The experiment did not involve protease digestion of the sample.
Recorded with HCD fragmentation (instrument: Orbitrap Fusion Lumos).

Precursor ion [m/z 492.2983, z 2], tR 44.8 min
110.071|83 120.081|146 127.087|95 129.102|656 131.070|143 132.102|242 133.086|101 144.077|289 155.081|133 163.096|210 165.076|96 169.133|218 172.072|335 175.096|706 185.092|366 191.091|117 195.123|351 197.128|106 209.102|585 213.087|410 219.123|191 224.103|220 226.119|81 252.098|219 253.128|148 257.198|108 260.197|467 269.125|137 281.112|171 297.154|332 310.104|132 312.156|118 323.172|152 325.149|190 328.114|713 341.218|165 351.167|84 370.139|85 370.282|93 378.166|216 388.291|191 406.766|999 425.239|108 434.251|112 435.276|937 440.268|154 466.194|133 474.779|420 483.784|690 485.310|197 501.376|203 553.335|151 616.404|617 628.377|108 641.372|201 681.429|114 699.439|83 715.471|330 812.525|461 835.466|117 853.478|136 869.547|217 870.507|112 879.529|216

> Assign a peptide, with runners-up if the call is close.
NGPVDLKKI, 99%

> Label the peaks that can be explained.
| m/z | ion |
|---|---|
| 132.102 | y1 |
| 260.197 | y2 |
| 388.291 | y3 |
| 501.376 | y4 |
| 616.404 | y5 |
| 715.471 | y6 |
| 812.525 | y7 |
| 406.766 | y7++ |
| 869.547 | y8 |
| 435.276 | y8++ |
| 172.072 | b2 |
| 269.125 | b3 |
| 370.282 | y3-H2O |
| 252.098 | b3-NH3 |
| 351.167 | b4-NH3 |
| 466.194 | b5-NH3 |
| 835.466 | b8-NH3 |
| 144.077 | a2 |
| 483.784 | precursor-NH3++ |
| 127.087 | internal GP-CO |
| 155.081 | internal GP |
| 169.133 | internal PV-CO |
| 197.128 | internal PV |
| 257.198 | internal KK |
| 312.156 | internal PVD |
| 425.239 | internal PVDL |
| 485.310 | internal DLKK |
| 553.335 | internal PVDLK |
| 681.429 | internal PVDLKK |

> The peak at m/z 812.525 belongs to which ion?
m/z 812.525 represents y7, namely the last 7 residues (PVDLKKI), charge 1+.